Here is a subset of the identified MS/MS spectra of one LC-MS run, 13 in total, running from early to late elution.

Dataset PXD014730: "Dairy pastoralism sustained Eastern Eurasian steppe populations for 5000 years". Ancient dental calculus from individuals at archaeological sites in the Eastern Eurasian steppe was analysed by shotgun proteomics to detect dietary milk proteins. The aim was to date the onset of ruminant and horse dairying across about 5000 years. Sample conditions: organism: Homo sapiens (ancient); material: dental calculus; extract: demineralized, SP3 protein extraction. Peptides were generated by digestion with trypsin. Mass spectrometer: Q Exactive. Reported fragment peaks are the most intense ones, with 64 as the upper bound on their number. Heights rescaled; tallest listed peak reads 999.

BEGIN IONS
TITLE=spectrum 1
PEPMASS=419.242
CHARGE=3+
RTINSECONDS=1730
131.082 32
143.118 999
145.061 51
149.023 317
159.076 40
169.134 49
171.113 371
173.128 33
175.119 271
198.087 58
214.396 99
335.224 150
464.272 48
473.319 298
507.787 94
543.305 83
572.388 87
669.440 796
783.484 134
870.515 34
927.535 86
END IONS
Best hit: AVASGSNPVGLKR
Assignment confidence: 99%
Chemical formula: C53H94N18O17 | Bond coverage: 9 of 12 | Order not shown by the fragments: A1-V2, G10-K12
Fragment ions: 175.119 [y1]; 473.319 [y4]; 572.388 [y5]; 669.440 [y6]; 335.224 [y6(2+)]; 783.484 [y7]; 870.515 [y8]; 927.535 [y9]; 464.272 [y9(2+)]; 507.787 [y10(2+)]; 543.305 [y11(2+)]; 171.113 [b2]; 143.118 [a2]; 131.082 [AS-CO internal]; 145.061 [SG internal]; 159.076 [AS internal]

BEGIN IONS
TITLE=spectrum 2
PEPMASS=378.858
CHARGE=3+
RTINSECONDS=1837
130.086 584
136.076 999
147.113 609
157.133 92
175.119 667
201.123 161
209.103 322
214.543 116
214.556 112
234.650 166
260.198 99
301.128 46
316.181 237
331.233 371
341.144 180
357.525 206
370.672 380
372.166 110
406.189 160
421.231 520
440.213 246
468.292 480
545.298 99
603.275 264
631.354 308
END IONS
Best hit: M[Oxidation]GAEVYHALK
Assignment confidence: 99%
Chemical formula: C50H79N13O15S | Bond coverage: 5 of 9 | Order not shown by the fragments: M1-V5
Fragment ions: 147.113 [y1]; 260.198 [y2]; 331.233 [y3]; 468.292 [y4]; 234.650 [y4(2+)]; 631.354 [y5]; 316.181 [y5(2+)]; 130.086 [y1-NH3]; 421.231 [y7-H2O(2+)]; 341.144 [b4-CH4SO]; 440.213 [b5-CH4SO]; 603.275 [b6-CH4SO]; 357.525 [p-CH4SO(3+)]; 209.103 [HA internal]; 301.128 [YH internal]; 372.166 [YHA internal]; 136.076 [Y immonium]

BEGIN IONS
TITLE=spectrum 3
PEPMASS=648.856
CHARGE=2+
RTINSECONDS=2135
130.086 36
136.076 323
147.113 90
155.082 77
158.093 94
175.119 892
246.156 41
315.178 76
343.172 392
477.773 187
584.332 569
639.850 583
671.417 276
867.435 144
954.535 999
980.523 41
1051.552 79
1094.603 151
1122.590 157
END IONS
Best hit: EGRPGEGAILAAR
Assignment confidence: 99%
Chemical formula: C54H93N19O18 | Bond coverage: 7 of 12 | Order not shown by the fragments: G2-R3, P4-E6, G7-I9
Fragment ions: 175.119 [y1]; 246.156 [y2]; 671.417 [y7]; 954.535 [y10]; 477.773 [y10(2+)]; 584.332 [y12(2+)]; 343.172 [b3]; 867.435 [b9]; 980.523 [b10]; 1051.552 [b11]; 1122.590 [b12]; 158.093 [y1-NH3]; 315.178 [a3]; 639.850 [p-H2O(2+)]; 155.082 [PG internal]

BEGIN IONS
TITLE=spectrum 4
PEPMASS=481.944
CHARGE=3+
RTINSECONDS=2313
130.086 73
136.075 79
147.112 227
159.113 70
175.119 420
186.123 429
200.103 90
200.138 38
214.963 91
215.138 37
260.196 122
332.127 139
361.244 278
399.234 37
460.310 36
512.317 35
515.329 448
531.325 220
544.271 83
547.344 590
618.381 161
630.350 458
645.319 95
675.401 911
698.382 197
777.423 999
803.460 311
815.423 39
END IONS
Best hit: AKAQLEGAGATVSLK
Assignment confidence: 99%
Chemical formula: C62H110N18O21 | Bond coverage: 10 of 14 | Order not shown by the fragments: A1-K2, A3-Q4, T11-S13
Fragment ions: 147.112 [y1]; 260.196 [y2]; 547.344 [y5]; 618.381 [y6]; 675.401 [y7]; 803.460 [y9]; 200.138 [b2]; 399.234 [b4]; 512.317 [b5]; 698.382 [b7]; 130.086 [y1-NH3]; 215.138 [y4-NH3(2+)]; 200.103 [AQ internal]

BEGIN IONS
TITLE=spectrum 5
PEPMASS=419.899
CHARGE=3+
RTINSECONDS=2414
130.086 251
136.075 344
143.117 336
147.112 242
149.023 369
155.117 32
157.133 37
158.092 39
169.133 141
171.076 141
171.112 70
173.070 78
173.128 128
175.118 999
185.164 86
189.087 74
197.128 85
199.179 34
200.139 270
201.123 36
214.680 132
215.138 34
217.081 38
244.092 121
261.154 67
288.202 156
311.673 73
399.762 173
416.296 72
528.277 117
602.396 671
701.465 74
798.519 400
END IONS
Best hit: TDQDPVSVLKR
Assignment confidence: 99%
Chemical formula: C53H92N16O19 | Bond coverage: 6 of 10 | Order not shown by the fragments: T1-D2, Q3-D4, S7-V8, L9-K10
Fragment ions: 175.118 [y1]; 416.296 [y3]; 602.396 [y5]; 701.465 [y6]; 798.519 [y7]; 399.762 [y7(2+)]; 217.081 [b2]; 158.092 [y1-NH3]; 200.139 [y3-NH3(2+)]; 189.087 [a2]; 169.133 [PV-CO internal]; 197.128 [PV internal]; 244.092 [DQ internal]

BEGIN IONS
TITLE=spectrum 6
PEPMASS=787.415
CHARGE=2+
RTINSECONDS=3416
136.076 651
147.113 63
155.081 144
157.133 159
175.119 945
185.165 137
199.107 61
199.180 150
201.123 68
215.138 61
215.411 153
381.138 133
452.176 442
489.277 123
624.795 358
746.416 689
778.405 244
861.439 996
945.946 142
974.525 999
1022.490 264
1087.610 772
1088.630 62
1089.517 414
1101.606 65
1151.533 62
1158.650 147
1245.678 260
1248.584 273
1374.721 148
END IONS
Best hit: QAESALLDSGIVTNR
Assignment confidence: 99%
Chemical formula: C65H112N20O25 | Bond coverage: 9 of 14 | Order not shown by the fragments: Q1-A2, S9-I11, V12-N14
Fragment ions: 175.119 [y1]; 489.277 [y4]; 746.416 [y7]; 861.439 [y8]; 974.525 [y9]; 1087.610 [y10]; 1158.650 [y11]; 1245.678 [y12]; 1374.721 [y13]; 778.405 [p-H2O(2+)]; 201.123 [VT internal]

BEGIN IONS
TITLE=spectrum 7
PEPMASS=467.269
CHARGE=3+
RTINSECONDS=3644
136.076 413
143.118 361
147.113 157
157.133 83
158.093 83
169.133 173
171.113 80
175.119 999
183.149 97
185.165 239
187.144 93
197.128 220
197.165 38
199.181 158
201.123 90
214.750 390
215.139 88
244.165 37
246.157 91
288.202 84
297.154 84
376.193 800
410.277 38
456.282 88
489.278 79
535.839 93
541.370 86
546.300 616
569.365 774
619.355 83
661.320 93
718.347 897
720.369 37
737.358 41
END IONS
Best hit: KVLDLIGDGLSNR
Assignment confidence: 99%
Chemical formula: C60H106N18O20 | Bond coverage: 8 of 12 | Order not shown by the fragments: K1-D4, S11-N12
Fragment ions: 175.119 [y1]; 376.193 [y3]; 489.278 [y4]; 546.300 [y5]; 661.320 [y6]; 718.347 [y7]; 456.282 [b4]; 569.365 [b5]; 158.093 [y1-NH3]; 541.370 [a5]; 143.118 [IG-CO internal]; 171.113 [IG internal]; 201.123 [LS internal]

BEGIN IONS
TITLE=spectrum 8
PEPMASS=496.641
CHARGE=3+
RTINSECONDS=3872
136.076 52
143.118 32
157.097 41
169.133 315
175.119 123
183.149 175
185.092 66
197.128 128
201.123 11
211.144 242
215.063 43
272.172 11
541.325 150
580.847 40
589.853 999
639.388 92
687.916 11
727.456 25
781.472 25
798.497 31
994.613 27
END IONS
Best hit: LPVPSPVASVIRPR
Assignment confidence: 99%
Chemical formula: C68H118N20O17 | Bond coverage: 9 of 13 | Order not shown by the fragments: P6-V7, S9-R12
Fragment ions: 175.119 [y1]; 272.172 [y2]; 727.456 [y6]; 798.497 [y7]; 994.613 [y9]; 541.325 [y10(2+)]; 589.853 [y11(2+)]; 639.388 [y12(2+)]; 687.916 [y13(2+)]; 211.144 [b2]; 781.472 [y7-NH3]; 580.847 [y11-H2O(2+)]; 183.149 [a2]; 157.097 [PS-CO internal]; 169.133 [PV-CO internal]; 185.092 [PS internal]; 197.128 [PV internal]

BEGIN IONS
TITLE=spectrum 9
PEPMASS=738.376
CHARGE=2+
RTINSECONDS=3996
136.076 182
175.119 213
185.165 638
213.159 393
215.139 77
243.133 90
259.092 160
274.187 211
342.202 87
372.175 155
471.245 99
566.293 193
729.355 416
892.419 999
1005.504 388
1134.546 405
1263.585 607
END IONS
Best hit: VLEEIYYYEVR
Assignment confidence: 99%
Chemical formula: C70H102N14O21 | Bond coverage: 8 of 10 | Order not shown by the fragments: V1-L2, Y8-E9
Fragment ions: 175.119 [y1]; 274.187 [y2]; 566.293 [y4]; 729.355 [y5]; 892.419 [y6]; 1005.504 [y7]; 1134.546 [y8]; 1263.585 [y9]; 213.159 [b2]; 342.202 [b3]; 471.245 [b4]; 185.165 [a2]; 215.139 [LE-CO internal]; 243.133 [LE internal]; 259.092 [EE internal]; 372.175 [LEE internal]; 136.076 [Y immonium]

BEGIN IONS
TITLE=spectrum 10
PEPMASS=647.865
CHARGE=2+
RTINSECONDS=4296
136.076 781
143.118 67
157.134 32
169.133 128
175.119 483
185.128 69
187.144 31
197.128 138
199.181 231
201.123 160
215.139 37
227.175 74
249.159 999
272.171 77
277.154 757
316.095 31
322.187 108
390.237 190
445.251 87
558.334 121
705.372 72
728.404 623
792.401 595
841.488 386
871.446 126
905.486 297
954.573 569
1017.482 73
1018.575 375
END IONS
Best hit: YILLSM[Oxidation]LAQAR
Assignment confidence: 99%
Chemical formula: C58H99N15O16S | Bond coverage: 7 of 10 | Order not shown by the fragments: Y1-I2, A8-A10
Fragment ions: 175.119 [y1]; 445.251 [y4]; 558.334 [y5]; 705.372 [y6]; 792.401 [y7]; 905.486 [y8]; 1018.575 [y9]; 277.154 [b2]; 390.237 [b3]; 728.404 [y7-CH4SO]; 841.488 [y8-CH4SO]; 954.573 [y9-CH4SO]; 249.159 [a2]; 157.134 [LA-CO internal]; 185.128 [LA internal]; 199.181 [IL-CO internal]; 201.123 [LS internal]; 227.175 [IL internal]; 136.076 [Y immonium]

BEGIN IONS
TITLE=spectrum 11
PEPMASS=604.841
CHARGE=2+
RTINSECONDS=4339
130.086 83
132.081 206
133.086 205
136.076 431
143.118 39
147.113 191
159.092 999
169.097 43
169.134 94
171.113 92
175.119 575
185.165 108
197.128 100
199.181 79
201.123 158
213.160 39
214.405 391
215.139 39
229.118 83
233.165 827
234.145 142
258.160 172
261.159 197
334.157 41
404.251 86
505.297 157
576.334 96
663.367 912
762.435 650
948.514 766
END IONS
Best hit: IFWVSATGLSK
Assignment confidence: 99%
Chemical formula: C58H89N13O15 | Bond coverage: 8 of 10 | Order not shown by the fragments: I1-F2, G8-L9
Fragment ions: 147.113 [y1]; 234.145 [y2]; 404.251 [y4]; 505.297 [y5]; 576.334 [y6]; 663.367 [y7]; 762.435 [y8]; 948.514 [y9]; 261.159 [b2]; 130.086 [y1-NH3]; 233.165 [a2]; 143.118 [GL-CO internal]; 171.113 [GL internal]; 201.123 [LS internal]; 334.157 [FW internal]; 159.092 [W immonium]

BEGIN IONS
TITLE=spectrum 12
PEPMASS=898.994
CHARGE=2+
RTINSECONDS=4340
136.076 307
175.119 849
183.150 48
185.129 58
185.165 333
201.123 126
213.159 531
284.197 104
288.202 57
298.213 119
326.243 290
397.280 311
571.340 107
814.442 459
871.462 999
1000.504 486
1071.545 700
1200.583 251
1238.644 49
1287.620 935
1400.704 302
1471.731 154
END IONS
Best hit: VLLALSEAEGPGGESLVR
Assignment confidence: 99%
Chemical formula: C78H133N21O27 | Bond coverage: 10 of 17 | Order not shown by the fragments: V1-L2, P11-V17
Fragment ions: 175.119 [y1]; 814.442 [y8]; 871.462 [y9]; 1000.504 [y10]; 1071.545 [y11]; 1200.583 [y12]; 1287.620 [y13]; 1400.704 [y14]; 1471.731 [y15]; 213.159 [b2]; 326.243 [b3]; 397.280 [b4]; 185.165 [a2]; 185.129 [LA internal]; 201.123 [LS internal]; 298.213 [LLA internal]

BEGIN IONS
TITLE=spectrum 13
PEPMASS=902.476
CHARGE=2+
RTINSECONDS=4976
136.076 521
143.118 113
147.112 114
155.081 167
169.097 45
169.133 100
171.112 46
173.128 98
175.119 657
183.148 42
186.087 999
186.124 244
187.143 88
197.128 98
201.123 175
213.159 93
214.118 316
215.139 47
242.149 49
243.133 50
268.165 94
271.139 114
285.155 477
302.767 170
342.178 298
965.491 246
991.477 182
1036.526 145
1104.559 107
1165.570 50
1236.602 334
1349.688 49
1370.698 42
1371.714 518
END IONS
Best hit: NVGAILAEAGLGYDDVVK
Assignment confidence: 99%
Chemical formula: C80H130N20O27 | Bond coverage: 9 of 17 | Order not shown by the fragments: N1-V2, G10-V17
Fragment ions: 147.112 [y1]; 965.491 [y9]; 1036.526 [y10]; 1165.570 [y11]; 1236.602 [y12]; 1349.688 [y13]; 214.118 [b2]; 271.139 [b3]; 342.178 [b4]; 186.124 [a2]; 242.149 [GAI internal]; 136.076 [Y immonium]